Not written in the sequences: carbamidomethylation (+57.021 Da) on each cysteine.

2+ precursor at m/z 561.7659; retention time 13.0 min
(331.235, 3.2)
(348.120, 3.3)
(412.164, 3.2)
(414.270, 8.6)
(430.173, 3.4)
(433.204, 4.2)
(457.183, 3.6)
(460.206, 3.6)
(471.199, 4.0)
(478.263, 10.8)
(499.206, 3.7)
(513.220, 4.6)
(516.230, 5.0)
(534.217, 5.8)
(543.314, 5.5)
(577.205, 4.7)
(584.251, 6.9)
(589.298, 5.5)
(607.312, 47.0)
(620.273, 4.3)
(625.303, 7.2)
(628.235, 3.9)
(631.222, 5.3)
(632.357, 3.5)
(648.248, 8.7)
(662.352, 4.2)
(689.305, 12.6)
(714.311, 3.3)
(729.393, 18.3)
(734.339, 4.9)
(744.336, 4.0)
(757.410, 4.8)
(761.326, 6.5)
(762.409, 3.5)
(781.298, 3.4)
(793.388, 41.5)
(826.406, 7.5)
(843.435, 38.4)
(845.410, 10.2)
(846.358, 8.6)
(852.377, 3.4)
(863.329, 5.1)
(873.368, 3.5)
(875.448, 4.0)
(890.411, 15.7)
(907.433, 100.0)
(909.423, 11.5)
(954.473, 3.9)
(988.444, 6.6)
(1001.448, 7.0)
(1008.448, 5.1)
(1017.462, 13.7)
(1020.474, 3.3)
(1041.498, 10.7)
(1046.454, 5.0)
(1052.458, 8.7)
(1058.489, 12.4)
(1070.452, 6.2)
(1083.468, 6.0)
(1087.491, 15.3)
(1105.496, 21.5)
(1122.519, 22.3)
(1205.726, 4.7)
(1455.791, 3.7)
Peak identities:
ion	m/z
y3 +AIK	331.235
y4 +M[Oxidation]	478.263
y5 +E	607.312
y6 +W	793.388
y7 +N	907.433
b4	516.230
b7 +EM[Oxidation]A	863.329
y4-CH4SO	414.270
y5-CH4SO	543.314
y5-H2O	589.298
y6-CH4SO	729.393
y7-CH4SO	843.435
y7-NH3	890.411
y8-H2O	1017.462
b5-NH3	628.235
precursor	1122.519
internal EM[Oxidation]A	348.120
internal NWE-H2O	412.164
internal NWE	430.173
internal NWEM[Oxidation]	577.205
Rank 1: SQNWEM[Oxidation]AIK (0.99)
Formula: C48H75N13O16S | Error: -0.3 ppm | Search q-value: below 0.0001 | From protein: Peptidyl-prolyl cis-trans isomerase D (Ppid, Q9CR16) | Protein positions: 236-244 | Species: Mus musculus | Stretches of unproven order: S1-Q2, I8-K9

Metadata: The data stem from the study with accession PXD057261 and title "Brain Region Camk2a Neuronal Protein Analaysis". The sample was prepared from Mus musculus. Recorded for this sample: extract: BONCAT-labelled protein enrichment (DBCO beads). Digested with trypsin. Measurements were performed with timsTOF Pro as the instrument.